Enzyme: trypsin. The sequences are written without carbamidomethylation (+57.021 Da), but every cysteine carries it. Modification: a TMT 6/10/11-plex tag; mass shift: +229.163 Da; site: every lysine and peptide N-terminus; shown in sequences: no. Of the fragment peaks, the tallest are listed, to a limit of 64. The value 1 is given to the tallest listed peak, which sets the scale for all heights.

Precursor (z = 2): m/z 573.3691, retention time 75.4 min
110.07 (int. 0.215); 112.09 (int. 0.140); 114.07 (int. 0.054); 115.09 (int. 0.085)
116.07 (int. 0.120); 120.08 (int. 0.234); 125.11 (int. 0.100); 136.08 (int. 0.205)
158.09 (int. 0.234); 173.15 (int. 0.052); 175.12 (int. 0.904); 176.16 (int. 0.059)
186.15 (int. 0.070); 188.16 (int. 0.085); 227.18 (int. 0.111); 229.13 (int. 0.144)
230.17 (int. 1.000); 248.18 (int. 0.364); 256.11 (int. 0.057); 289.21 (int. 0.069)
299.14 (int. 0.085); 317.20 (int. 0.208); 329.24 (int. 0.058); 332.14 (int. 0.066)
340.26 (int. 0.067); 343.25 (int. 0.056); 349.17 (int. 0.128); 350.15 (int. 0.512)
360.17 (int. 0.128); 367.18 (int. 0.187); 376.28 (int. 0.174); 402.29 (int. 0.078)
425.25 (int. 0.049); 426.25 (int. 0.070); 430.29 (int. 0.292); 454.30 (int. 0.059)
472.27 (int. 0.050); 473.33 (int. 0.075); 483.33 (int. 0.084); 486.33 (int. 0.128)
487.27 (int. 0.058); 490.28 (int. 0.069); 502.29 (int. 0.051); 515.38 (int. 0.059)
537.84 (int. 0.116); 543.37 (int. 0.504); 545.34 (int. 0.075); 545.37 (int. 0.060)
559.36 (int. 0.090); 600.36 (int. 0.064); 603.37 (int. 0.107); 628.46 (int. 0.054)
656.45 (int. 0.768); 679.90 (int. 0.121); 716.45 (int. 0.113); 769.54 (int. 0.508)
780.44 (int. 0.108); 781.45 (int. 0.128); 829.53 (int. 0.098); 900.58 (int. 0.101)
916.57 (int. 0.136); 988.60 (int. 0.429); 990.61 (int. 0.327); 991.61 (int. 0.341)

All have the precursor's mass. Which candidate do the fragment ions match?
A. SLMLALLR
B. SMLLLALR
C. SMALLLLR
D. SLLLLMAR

Which one? D, SLLLLMAR.

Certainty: 0.99
Assignments:
imm. R-NH3	112.09
y_1-NH3	158.09
y_1	175.12
y_2-NH3	229.13
whole tag	230.17
a_1	289.21
b_1	317.20
int LLL	340.26
y_3-NH3	360.17
a_2	402.29
b_2	430.29
y_4-H2O	472.27
y_4	490.28
a_3	515.38
b_3	543.37
y_5	603.37
a_4	628.46
b_4	656.45
y_6	716.45
b_5	769.54
y_7	829.53
b_6	900.58